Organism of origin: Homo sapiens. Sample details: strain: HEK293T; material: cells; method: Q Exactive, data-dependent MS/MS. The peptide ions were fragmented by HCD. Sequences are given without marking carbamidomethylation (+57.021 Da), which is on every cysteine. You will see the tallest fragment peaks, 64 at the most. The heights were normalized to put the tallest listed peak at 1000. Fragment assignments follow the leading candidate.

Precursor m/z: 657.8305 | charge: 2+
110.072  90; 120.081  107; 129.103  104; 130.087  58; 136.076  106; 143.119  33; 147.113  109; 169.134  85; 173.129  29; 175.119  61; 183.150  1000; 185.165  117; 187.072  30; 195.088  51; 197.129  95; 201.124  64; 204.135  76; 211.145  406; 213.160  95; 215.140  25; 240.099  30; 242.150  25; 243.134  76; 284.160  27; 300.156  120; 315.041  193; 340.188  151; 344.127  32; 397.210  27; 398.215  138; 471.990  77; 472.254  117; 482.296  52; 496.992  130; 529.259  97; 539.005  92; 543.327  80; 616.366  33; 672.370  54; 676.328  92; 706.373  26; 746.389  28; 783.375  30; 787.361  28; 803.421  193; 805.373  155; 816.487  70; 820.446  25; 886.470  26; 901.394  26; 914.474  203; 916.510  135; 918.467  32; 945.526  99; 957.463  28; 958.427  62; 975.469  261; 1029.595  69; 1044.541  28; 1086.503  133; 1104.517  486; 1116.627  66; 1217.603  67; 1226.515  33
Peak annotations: 147.113: y1 | 204.135: y2 | 398.215: y4 | 529.259: y5 | 676.328: y6 | 805.373: y7 | 975.469: y9 | 1104.517: y10 | 1217.603: y11 | 211.145: b2 | 340.188: b3 | 397.210: b4 | 129.103: y1-H2O | 130.087: y1-NH3 | 787.361: y7-H2O | 957.463: y9-H2O | 1086.503: y10-H2O | 183.150: a2 | 187.072: internal EG | 195.088: internal GH | 215.140: internal IE-CO | 243.134: internal IE | 300.156: internal IEG | 110.072: imm(H) | 120.081: imm(F)
What it could be:
1. PIEGLEFMGHGK [confident]
Modifications: none
Molecular formula: C59H91N15O17S
Monoisotopic mass: 1313.6438 Da
Protein: TP53-regulated inhibitor of apoptosis 1 (TRIAP1, O43715)
Position in protein: 58-69
Taxon: Homo sapiens
Order not shown by the fragments: G9-H10